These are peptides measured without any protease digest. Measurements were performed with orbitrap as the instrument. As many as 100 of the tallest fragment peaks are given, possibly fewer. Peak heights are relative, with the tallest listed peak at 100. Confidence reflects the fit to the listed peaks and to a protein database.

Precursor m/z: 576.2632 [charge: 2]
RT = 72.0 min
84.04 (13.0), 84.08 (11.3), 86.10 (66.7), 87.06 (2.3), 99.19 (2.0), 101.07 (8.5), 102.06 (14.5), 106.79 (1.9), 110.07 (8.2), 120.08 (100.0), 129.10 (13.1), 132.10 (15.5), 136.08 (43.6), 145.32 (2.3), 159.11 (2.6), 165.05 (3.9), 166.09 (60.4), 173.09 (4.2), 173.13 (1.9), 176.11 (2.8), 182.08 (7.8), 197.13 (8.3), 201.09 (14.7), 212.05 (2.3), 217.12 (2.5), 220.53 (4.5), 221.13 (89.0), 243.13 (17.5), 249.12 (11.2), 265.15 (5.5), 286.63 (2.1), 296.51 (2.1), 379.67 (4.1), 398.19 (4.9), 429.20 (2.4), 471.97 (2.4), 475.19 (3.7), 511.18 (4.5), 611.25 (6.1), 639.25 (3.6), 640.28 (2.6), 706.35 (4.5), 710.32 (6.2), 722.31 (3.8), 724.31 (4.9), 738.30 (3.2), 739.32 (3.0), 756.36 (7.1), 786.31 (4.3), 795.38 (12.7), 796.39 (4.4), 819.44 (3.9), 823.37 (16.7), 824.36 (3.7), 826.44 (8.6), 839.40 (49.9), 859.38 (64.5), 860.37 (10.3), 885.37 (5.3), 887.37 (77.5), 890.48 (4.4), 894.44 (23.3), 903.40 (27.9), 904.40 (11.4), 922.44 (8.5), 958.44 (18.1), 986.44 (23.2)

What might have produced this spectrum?
TFM[Oxidation]DRGYVF (almost certain, 99%)

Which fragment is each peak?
{"immonium F": 120.08, "immonium Y": 136.08, "y1": 166.09, "a2": 221.13, "b2": 249.12, "y2": 265.15, "b4": 511.18, "b6": 724.31, "y6": 756.36, "b7-CH4SO": 823.37, "y7-CH4SO": 839.40, "y7-H2O": 885.37, "b7": 887.37, "y7": 903.40, "b8-CH4SO": 922.44, "a8": 958.44, "b8": 986.44}

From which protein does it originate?
Dedicator of cytokinesis protein 10 (DOCK10, Q96BY6), residues 1065 to 1073.

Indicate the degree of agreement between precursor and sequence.
Theoretical m/z = 576.2631, thus error = +0.1 ppm.